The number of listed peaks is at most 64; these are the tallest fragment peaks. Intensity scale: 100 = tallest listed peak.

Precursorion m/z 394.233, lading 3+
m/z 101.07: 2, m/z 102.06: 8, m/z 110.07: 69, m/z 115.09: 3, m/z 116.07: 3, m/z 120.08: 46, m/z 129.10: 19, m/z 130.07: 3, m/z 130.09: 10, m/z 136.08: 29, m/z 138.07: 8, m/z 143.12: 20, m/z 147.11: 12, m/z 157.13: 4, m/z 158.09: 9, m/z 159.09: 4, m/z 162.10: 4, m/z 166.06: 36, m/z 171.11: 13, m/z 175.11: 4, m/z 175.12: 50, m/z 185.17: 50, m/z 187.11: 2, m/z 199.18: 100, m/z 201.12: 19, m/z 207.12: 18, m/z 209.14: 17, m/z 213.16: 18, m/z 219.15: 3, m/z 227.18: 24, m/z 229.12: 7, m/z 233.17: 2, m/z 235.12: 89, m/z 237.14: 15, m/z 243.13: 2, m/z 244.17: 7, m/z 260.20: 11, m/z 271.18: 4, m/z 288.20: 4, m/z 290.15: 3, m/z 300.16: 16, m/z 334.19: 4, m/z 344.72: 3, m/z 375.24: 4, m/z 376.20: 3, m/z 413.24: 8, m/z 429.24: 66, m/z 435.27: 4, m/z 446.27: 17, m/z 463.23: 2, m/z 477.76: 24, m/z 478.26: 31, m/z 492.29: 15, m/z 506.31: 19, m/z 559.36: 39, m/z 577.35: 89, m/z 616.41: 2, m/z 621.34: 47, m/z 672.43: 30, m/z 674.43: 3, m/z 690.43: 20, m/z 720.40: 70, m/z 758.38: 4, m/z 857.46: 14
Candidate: LIPHVQ[Deamidated]VFAR
Probability: 0.99
Mods: deamidation on Q6; Formula: C56H89N15O13; Intensity explained: 55%; Backbone bonds with an ion: 6 of 9; Taxon: Homo sapiens; Residues whose order the peaks leave open: V7-A9
Matched peaks:
m/z 101.07: 2 = unassigned, m/z 102.06: 8 = unassigned, m/z 110.07: 69 = H immonium, m/z 115.09: 3 = unassigned, m/z 116.07: 3 = unassigned, m/z 120.08: 46 = F immonium, m/z 129.10: 19 = unassigned, m/z 130.07: 3 = unassigned, m/z 130.09: 10 = unassigned, m/z 136.08: 29 = unassigned, m/z 138.07: 8 = unassigned, m/z 143.12: 20 = unassigned, m/z 147.11: 12 = unassigned, m/z 157.13: 4 = unassigned, m/z 158.09: 9 = y1-NH3, m/z 159.09: 4 = unassigned, m/z 162.10: 4 = unassigned, m/z 166.06: 36 = unassigned, m/z 171.11: 13 = unassigned, m/z 175.11: 4 = unassigned, m/z 175.12: 50 = y1, m/z 185.17: 50 = unassigned, m/z 187.11: 2 = unassigned, m/z 199.18: 100 = a2, m/z 201.12: 19 = internal VQ[Deamidated]-CO, m/z 207.12: 18 = internal PH-CO, m/z 209.14: 17 = internal HV-CO, m/z 213.16: 18 = unassigned, m/z 219.15: 3 = unassigned, m/z 227.18: 24 = b2, m/z 229.12: 7 = internal VQ[Deamidated], m/z 233.17: 2 = unassigned, m/z 235.12: 89 = internal PH, m/z 237.14: 15 = internal HV, m/z 243.13: 2 = unassigned, m/z 244.17: 7 = unassigned, m/z 260.20: 11 = unassigned, m/z 271.18: 4 = unassigned, m/z 288.20: 4 = unassigned, m/z 290.15: 3 = unassigned, m/z 300.16: 16 = unassigned, m/z 334.19: 4 = internal PHV, m/z 344.72: 3 = unassigned, m/z 375.24: 4 = unassigned, m/z 376.20: 3 = y3-NH3, m/z 413.24: 8 = unassigned, m/z 429.24: 66 = y7^2, m/z 435.27: 4 = unassigned, m/z 446.27: 17 = unassigned, m/z 463.23: 2 = internal PHVQ[Deamidated], m/z 477.76: 24 = y8^2, m/z 478.26: 31 = unassigned, m/z 492.29: 15 = y4, m/z 506.31: 19 = unassigned, m/z 559.36: 39 = unassigned, m/z 577.35: 89 = unassigned, m/z 616.41: 2 = unassigned, m/z 621.34: 47 = y5, m/z 672.43: 30 = unassigned, m/z 674.43: 3 = unassigned, m/z 690.43: 20 = unassigned, m/z 720.40: 70 = y6, m/z 758.38: 4 = unassigned, m/z 857.46: 14 = y7

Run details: Organism: Homo sapiens. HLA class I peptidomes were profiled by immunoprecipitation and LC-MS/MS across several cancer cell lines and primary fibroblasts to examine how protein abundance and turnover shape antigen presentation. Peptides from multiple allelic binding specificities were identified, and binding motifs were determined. For these spectra the fragmentation method was HCD.